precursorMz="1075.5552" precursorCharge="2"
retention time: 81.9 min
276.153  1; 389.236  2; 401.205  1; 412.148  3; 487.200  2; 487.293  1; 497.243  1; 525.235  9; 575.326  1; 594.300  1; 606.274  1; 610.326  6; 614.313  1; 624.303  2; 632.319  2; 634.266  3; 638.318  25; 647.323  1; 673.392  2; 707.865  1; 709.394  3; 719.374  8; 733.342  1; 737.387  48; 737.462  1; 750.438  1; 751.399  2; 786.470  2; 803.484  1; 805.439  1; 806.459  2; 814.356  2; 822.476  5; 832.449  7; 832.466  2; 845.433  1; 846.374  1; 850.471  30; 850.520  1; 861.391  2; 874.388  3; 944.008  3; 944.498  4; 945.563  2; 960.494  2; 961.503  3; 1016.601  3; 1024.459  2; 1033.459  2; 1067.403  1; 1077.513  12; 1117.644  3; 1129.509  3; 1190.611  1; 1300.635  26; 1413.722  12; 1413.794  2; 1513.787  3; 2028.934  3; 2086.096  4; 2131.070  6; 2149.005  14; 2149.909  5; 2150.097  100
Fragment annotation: y2 = 276.15, y3 = 389.24, y5 = 632.32, y7 = 832.45, y9 = 960.49, y12 = 1300.64, y13 = 1413.72, b3 = 412.15, b4 = 525.24, b5 = 638.32, b6 = 737.39, b7 = 850.47, b10 = 1190.61, y5-H2O = 614.31, b6-CH4SO = 673.39, b6-H2O = 719.37, b7-CH4SO = 786.47, b7-H2O = 832.47, a4 = 497.24, a5 = 610.33, a6 = 709.39, a7 = 822.48, precursor = 2150.10
Peptide: TYM(ox)LLVLPNEGASLQDIEK - high, 99%
Monoisotopic mass: 2149.0977 Da | Backbone bonds with an ion: 10 of 18 | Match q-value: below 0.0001 | Neutral mass: 2149.096 Da
Looks chimeric with: ATLDVDEEGTTAAAVTTIEIK, 2+, precursor 1074.55. Ions: b4 = 401.21, y7 = 803.48, y9 = 945.56, y10 = 1016.60, y11 = 1117.64

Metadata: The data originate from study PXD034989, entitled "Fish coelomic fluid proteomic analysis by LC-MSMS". Protease used: trypsin. Spectrometer: timsTOF Pro.